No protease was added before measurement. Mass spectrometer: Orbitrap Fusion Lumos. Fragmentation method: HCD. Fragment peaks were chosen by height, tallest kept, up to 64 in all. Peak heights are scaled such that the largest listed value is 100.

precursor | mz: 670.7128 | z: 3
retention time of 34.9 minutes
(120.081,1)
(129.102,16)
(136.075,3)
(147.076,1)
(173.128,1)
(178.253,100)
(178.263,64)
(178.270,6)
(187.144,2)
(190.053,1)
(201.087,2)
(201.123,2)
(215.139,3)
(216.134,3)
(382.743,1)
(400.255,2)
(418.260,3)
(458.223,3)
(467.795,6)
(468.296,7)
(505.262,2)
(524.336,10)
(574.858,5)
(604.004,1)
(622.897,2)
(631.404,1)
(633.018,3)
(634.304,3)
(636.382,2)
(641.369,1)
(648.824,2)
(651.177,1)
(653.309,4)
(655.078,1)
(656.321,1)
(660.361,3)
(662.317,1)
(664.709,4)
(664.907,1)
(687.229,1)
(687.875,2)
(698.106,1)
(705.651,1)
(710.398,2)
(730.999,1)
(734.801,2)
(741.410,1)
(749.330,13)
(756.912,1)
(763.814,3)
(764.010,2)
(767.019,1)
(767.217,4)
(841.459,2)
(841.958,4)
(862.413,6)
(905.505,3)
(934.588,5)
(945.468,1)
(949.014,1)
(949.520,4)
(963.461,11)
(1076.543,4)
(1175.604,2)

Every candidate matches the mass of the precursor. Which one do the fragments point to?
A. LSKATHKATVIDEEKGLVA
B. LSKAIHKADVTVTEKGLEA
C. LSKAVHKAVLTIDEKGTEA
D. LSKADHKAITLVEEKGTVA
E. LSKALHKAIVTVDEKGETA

It's C: LSKAVHKAVLTIDEKGTEA.

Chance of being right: 99%
Ion assignments: 173.13 is a2; 201.09 is y2-H2O; 201.12 is b2; 382.74 is b7^2; 400.26 is b4; 418.26 is b8^2; 467.80 is b9^2; 468.30 is b9^2 isotope; 505.26 is y5; 524.34 is b10^2; 574.86 is b11^2; 604.00 is y17^3; 631.40 is b12^2; 633.02 is y18^3; 634.30 is y6; 636.38 is b6; 664.71 is prec-H2O^3; 687.88 is y13^2; 749.33 is y7; 841.46 is y16^2; 862.41 is y8; 905.51 is y17^2; 934.59 is b9; 949.01 is y18^2; 963.46 is y9; 1076.54 is y10; 1175.60 is y11